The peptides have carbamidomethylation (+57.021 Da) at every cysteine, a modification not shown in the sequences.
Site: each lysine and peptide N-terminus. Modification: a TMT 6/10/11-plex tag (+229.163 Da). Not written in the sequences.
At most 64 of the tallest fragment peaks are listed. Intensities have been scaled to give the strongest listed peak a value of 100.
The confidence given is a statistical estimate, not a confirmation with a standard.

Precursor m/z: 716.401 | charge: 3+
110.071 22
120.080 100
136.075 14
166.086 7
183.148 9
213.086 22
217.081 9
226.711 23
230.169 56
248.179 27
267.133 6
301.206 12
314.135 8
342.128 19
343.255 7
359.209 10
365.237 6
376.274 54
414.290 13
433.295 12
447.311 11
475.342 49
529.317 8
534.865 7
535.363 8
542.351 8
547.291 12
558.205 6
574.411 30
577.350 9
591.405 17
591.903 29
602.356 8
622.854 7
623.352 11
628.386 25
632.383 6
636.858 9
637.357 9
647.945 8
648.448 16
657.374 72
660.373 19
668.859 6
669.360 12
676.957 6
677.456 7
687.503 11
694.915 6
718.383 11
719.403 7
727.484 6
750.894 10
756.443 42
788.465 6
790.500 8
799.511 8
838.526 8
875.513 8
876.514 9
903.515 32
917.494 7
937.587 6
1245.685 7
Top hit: AIQDVFPN[Deamidated]ESELVVK (0.90)
PTMs: deamidation on N8
Chemical formula: C92[13C]8H161N19[15N]2O30
Calculated monoisotopic mass: 2146.1927 Da
Cleavages seen: 9 of 14
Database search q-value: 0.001
Order taken from the database: P7-L12
Identified fragments:
- 120.080: F immonium
- 657.374: b4
- 230.169: intact tag
- 376.274: y1
- 475.342: y2
- 756.443: b5
- 903.515: b6
- 574.411: y3
- 213.086: internal-PN[Deamidated]
- 342.128: internal-PN[Deamidated]E
- 414.290: b2
- 301.206: b1
- 623.352: y9++ isotope
- 217.081: internal-ES
- 799.511: y5-NH3
- 542.351: b3
- 875.513: a6
- 622.854: y9++
- 558.205: internal-PN[Deamidated]ESE

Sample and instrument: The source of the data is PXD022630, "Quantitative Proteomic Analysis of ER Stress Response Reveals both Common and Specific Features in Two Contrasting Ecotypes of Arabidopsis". The biological source of the sample is Arabidopsis thaliana. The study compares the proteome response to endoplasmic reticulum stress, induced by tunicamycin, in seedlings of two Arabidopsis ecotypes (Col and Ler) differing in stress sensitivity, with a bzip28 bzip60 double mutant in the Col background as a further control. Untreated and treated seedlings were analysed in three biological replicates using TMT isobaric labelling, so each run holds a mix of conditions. Sample conditions: material: whole seedlings. Proteolytic enzyme: trypsin. Data were collected with HCD fragmentation on Q Exactive.